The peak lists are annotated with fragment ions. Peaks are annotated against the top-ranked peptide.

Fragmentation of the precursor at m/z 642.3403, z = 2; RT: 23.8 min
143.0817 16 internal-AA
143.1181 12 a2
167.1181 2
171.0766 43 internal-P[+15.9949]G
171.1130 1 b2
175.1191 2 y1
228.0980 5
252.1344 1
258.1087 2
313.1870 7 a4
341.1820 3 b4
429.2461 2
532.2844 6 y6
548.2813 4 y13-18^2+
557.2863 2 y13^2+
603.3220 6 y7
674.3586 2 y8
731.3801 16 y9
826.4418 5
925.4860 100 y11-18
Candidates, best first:
#1 GIP[+15.9949]GP[+15.9949]VGAAGATGAR | moderate

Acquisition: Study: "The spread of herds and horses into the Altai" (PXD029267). The sample is from Homo sapiens. Protein cleavage by trypsin. Spectrometer: Q Exactive HF.